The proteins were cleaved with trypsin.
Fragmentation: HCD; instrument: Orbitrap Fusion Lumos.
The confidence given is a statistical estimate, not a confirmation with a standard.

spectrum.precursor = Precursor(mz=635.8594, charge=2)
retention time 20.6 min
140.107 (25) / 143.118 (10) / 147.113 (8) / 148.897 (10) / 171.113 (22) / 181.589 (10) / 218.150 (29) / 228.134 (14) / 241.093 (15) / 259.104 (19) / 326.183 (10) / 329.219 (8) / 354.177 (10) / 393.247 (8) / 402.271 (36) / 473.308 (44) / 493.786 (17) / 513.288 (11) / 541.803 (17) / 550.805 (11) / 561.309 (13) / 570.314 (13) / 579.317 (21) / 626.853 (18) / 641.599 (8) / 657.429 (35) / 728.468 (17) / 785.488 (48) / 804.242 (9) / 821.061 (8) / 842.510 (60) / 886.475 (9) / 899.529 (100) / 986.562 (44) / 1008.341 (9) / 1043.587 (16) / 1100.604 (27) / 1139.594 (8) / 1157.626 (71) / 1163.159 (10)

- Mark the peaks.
  - a(2), 143.118
- y(1), 147.113
- b(2), 171.113
- y(2), 218.150
- b(3), 228.134
- GGGS internal, 259.104
- b(5)-H2O, 354.177
- y(7)^2, 393.247
- y(3), 402.271
- y(4), 473.308
- y(10)^2, 493.786
- y(11)-H2O^2, 513.288
- y(12)-H2O^2, 541.803
- y(12)^2, 550.805
- y(13)-H2O^2, 570.314
- y(13)^2, 579.317
- precursor-H2O^2, 626.853
- y(5), 657.429
- y(6), 728.468
- y(7), 785.488
- y(8), 842.510
- y(9), 899.529
- y(10), 986.562
- y(11), 1043.587
- y(12), 1100.604
- y(13), 1157.626

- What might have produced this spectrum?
  IGGGSGGGAK[+56.0262]AK[+56.0262]AK, probability 0.90

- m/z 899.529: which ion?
  The peak at m/z 899.529 comes from y(9), that is, the last 9 residues (GGGAKAKAK), charge 1+.

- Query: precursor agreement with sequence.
  The error is +0.1 ppm, given a calculated m/z of 635.8593.

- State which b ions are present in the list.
  b2 and b3.

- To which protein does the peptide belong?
  DUF5679 domain-containing protein (NVIE_005420, A0A060HME1, Nitrososphaera viennensis), residues 45 to 58.